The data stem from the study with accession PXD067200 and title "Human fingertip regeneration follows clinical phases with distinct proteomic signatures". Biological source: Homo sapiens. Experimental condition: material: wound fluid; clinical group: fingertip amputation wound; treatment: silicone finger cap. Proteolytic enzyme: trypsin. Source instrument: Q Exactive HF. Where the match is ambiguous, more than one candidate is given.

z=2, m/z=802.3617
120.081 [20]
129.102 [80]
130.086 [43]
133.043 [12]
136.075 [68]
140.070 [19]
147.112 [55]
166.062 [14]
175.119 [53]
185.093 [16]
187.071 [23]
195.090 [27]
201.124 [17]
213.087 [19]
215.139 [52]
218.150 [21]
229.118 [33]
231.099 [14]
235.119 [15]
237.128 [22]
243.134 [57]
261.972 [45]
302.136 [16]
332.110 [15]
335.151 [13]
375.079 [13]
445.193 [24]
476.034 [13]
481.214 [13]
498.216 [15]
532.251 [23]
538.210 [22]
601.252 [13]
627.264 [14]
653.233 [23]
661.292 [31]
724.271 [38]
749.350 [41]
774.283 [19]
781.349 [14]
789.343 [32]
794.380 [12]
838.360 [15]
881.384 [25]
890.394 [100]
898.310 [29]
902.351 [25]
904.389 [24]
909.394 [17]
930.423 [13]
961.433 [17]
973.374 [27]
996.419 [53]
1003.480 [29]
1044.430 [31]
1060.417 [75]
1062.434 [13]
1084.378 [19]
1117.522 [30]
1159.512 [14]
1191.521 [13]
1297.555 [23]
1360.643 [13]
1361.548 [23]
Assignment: LDEENLTQENQDR (prob. 0.99)
PTMs: none
Molecular formula: C63H102N20O29
Precursor error: -2.1 ppm
Bond coverage: 8 of 12
Protein's organism: Homo sapiens
Observed mass: 1602.709 Da
Peaks accounted for:
120.081 [20] unassigned
129.102 [80] unassigned
130.086 [43] unassigned
133.043 [12] unassigned
136.075 [68] unassigned
140.070 [19] unassigned
147.112 [55] unassigned
166.062 [14] unassigned
175.119 [53] y1
185.093 [16] unassigned
187.071 [23] unassigned
195.090 [27] unassigned
201.124 [17] a2
213.087 [19] unassigned
215.139 [52] unassigned
218.150 [21] unassigned
229.118 [33] b2
231.099 [14] unassigned
235.119 [15] unassigned
237.128 [22] unassigned
243.134 [57] unassigned
261.972 [45] unassigned
302.136 [16] unassigned
332.110 [15] unassigned
335.151 [13] unassigned
375.079 [13] unassigned
445.193 [24] unassigned
476.034 [13] unassigned
481.214 [13] unassigned
498.216 [15] unassigned
532.251 [23] y4
538.210 [22] unassigned
601.252 [13] b5
627.264 [14] unassigned
653.233 [23] unassigned
661.292 [31] y5
724.271 [38] unassigned
749.350 [41] unassigned
774.283 [19] unassigned
781.349 [14] unassigned
789.343 [32] y6
794.380 [12] unassigned
838.360 [15] unassigned
881.384 [25] unassigned
890.394 [100] y7
898.310 [29] unassigned
902.351 [25] unassigned
904.389 [24] unassigned
909.394 [17] unassigned
930.423 [13] unassigned
961.433 [17] unassigned
973.374 [27] unassigned
996.419 [53] unassigned
1003.480 [29] y8
1044.430 [31] unassigned
1060.417 [75] unassigned
1062.434 [13] unassigned
1084.378 [19] unassigned
1117.522 [30] y9
1159.512 [14] unassigned
1191.521 [13] unassigned
1297.555 [23] b11-NH3
1360.643 [13] unassigned
1361.548 [23] unassigned